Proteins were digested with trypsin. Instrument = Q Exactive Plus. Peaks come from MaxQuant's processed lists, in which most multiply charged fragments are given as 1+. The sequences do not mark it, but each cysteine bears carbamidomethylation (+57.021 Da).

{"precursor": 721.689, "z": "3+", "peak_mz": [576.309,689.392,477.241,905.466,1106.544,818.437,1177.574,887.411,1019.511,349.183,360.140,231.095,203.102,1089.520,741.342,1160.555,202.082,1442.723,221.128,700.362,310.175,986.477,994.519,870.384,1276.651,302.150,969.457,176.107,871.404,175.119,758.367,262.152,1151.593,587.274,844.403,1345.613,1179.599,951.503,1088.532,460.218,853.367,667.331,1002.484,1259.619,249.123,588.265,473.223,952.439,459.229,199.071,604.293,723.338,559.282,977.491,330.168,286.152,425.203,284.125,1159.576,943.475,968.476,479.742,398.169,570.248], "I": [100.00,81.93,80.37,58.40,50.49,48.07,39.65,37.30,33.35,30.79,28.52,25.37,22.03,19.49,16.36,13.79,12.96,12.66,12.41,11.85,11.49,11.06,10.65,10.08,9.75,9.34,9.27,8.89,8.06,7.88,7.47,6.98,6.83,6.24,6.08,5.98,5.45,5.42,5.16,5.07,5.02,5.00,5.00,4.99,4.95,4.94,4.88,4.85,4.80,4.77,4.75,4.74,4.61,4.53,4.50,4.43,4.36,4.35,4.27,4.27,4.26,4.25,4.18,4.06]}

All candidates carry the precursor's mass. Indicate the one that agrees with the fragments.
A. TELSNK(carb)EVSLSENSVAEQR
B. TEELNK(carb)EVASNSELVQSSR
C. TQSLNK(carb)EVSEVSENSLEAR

The answer is B. Matched b and y ions stand at 2 for A, 20 for B and 4 for C.

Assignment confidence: 90%
Peaks accounted for: 175.119: y(1); 202.082: int(SN); 203.102: a(2); 231.095: b(2); 262.152: y(2); 286.152: int(NK(carb)); 330.168: int(SEL); 349.183: y(3); 360.140: b(3); 459.229: y(4)-H2O; 460.218: y(4)-NH3; 473.223: b(4); 477.241: y(4); 559.282: y(5)-NH3; 576.309: y(5); 587.274: b(5); 689.392: y(6); 741.342: b(6)-NH3; 758.367: b(6); 818.437: y(7); 870.384: b(7)-NH3; 887.411: b(7); 905.466: y(8); 968.476: b(8)-H2O; 969.457: b(8)-NH3; 986.477: b(8); 1002.484: y(9)-NH3; 1019.511: y(9); 1088.532: y(10)-H2O; 1089.520: y(10)-NH3; 1106.544: y(10); 1159.576: y(11)-H2O; 1160.555: y(11)-NH3; 1177.574: y(11); 1259.619: y(12)-NH3; 1276.651: y(12); 1345.613: b(12)